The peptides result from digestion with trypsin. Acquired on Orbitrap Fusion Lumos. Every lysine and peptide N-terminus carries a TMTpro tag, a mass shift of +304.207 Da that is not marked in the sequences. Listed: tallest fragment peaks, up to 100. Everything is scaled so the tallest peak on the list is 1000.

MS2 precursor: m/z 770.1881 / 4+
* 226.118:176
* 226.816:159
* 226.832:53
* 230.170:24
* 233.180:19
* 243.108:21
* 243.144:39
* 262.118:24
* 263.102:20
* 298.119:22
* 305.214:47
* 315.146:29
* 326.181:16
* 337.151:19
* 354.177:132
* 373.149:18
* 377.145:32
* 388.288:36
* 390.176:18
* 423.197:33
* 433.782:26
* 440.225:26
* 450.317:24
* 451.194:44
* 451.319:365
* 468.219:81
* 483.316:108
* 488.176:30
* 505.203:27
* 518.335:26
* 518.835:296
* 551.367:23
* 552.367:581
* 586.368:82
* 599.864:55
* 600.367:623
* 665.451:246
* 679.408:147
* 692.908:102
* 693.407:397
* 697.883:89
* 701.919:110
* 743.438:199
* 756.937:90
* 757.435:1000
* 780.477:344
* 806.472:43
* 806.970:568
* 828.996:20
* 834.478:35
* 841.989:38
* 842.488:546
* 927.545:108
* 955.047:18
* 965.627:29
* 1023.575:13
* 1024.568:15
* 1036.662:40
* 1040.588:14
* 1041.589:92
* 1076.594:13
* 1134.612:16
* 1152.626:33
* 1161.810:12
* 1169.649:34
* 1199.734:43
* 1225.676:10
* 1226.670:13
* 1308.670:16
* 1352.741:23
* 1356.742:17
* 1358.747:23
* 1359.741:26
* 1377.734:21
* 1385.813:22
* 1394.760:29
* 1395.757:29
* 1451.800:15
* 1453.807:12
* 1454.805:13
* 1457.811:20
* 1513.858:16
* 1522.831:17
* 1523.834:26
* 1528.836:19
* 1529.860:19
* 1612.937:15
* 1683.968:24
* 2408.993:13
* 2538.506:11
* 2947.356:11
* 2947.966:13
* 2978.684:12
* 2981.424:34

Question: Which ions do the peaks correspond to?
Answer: int(PQ) 226.118, int(QN) 243.108, int(NF) 262.118, int(FD) 263.102, cleaved tag 305.214, int(WQ) 315.146, int(PQQ) 354.177, int(NFD) 377.145, int(QNF) 390.176, b2(2+) 433.782, y1 451.319, int(PQQN) 468.219, b3(2+) 483.316, int(QNFD) 505.203, b4(2+) 518.835, y2 552.367, b5(2+) 600.367, y3 665.451, b6(2+) 693.407, y9(2+) 697.883, b7(2+) 757.435, y4 780.477, b8(2+) 806.970, b9(2+) 842.488, y5 927.545, b11(2+) 955.047, b3 965.627, y6-18 1023.575, y6-17 1024.568, b4 1036.662, y6 1041.589, y7-17 1152.626, y7 1169.649, b5 1199.734, y9-17 1377.734, b6 1385.813, y9 1394.760, y9 M+1 1395.757, b7 1513.858, b8 1612.937, b9 1683.968

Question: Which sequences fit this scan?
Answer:
- EKVAYWQVAPQQNFDLTK	99%

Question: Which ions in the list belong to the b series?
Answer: b2, b3, b4, b5, b6, b7, b8, b9 and b11.

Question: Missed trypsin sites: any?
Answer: Number missed: 1, directly after K2.

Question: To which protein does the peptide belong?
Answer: Thiol:disulfide interchange protein dsbA (dsbA, Q6MLA8), residues 205 to 222.